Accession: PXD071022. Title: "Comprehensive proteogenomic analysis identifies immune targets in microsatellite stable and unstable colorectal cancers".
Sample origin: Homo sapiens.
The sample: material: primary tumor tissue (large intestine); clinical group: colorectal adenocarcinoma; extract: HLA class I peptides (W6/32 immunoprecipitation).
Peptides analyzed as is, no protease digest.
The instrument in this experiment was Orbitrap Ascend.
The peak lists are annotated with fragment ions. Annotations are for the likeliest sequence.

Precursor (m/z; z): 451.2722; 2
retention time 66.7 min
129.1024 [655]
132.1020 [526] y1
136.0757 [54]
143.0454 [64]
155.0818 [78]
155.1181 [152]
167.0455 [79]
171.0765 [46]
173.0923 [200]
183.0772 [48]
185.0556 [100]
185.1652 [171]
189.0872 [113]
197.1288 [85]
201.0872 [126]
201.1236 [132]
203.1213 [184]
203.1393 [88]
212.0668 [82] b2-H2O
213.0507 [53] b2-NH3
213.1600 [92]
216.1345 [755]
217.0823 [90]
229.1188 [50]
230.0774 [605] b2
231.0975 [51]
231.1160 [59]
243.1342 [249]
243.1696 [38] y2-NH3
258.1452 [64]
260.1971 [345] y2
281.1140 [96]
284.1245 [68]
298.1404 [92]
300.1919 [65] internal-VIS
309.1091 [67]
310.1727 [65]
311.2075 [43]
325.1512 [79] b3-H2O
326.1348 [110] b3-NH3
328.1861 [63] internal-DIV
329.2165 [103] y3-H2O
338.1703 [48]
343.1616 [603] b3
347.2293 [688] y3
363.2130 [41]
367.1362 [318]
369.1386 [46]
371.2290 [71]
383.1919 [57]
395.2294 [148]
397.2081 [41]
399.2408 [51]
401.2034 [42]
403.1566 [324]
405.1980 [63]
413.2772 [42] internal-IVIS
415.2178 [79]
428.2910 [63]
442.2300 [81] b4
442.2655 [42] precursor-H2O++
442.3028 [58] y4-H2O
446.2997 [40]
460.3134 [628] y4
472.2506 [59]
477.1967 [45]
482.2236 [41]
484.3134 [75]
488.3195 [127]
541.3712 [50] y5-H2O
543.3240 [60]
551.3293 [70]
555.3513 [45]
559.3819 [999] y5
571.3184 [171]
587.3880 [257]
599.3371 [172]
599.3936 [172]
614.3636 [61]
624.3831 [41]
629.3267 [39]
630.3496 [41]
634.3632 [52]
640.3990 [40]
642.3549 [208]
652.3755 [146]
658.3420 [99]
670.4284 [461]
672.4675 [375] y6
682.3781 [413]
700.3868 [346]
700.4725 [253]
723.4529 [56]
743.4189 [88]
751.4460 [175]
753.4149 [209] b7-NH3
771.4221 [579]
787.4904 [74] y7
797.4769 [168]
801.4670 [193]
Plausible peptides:
1. NDIVISKL (prob. 0.99)
Modifications: none
Molecular formula: C40H72N10O13
Calculated monoisotopic mass: 900.5280 Da
Mass error: +2.0 ppm
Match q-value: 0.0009
From protein: Protein Red (IK, Q13123)
Residues: 275-282
Taxon: Homo sapiens
Observed mass: 900.530 Da